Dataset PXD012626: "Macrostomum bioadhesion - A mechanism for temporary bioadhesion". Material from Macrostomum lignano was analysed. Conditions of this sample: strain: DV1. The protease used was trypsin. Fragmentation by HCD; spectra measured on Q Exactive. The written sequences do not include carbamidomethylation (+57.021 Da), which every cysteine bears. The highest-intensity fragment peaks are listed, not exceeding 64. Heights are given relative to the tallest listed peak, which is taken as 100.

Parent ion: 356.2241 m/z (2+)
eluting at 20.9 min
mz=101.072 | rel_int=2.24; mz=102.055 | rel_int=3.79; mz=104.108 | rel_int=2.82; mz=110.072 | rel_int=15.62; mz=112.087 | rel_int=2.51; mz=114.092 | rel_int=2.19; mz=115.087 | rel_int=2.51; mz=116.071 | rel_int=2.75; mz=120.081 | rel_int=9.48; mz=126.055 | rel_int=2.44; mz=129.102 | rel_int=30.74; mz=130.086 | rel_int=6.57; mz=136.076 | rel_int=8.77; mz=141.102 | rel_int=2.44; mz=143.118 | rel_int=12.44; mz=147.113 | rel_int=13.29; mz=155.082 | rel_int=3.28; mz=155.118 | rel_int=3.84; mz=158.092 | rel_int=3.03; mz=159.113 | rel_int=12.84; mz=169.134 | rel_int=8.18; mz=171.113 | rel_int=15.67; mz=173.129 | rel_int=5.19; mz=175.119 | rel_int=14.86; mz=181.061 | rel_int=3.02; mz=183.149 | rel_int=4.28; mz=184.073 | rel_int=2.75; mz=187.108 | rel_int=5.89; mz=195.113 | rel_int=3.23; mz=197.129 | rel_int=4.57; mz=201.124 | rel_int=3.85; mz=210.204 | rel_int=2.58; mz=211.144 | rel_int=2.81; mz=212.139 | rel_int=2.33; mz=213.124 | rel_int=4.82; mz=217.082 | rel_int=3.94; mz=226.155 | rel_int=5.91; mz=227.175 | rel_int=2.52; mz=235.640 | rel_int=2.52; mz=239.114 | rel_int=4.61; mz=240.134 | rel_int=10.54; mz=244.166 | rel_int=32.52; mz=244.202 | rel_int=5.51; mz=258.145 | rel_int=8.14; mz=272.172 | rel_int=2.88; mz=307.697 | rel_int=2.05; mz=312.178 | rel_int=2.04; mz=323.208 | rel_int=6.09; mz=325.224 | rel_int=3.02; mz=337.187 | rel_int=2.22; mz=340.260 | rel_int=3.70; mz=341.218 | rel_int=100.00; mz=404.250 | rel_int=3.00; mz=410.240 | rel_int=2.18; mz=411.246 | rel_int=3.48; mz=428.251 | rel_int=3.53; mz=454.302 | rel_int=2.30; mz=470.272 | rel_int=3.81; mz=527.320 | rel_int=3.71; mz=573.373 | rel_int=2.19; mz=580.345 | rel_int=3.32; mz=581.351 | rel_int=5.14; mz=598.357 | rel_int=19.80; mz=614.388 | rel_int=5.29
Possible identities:
#1 LGSIPPK (65%)
#2 LSGIPPK (30%)
Different peptides fit this precursor.
Precursor neutral mass: 710.434 Da
Ion assignments, taking the likeliest candidate: 341.218 y_3 | 244.166 y_2 | 129.102 y_1-H2O | 598.357 y_6 | 171.113 b_2 | 147.113 y_1 | 143.118 a_2 | 240.134 b_3-H2O | 258.145 b_3 | 130.086 y_1-NH3 | 323.208 y_3-H2O | 226.155 y_2-H2O | 173.129 internal-SI-CO | 183.149 internal-IP-CO | 201.124 internal-SI | 580.345 y_6-H2O | 195.113 internal-PP | 211.144 internal-IP | 454.302 y_4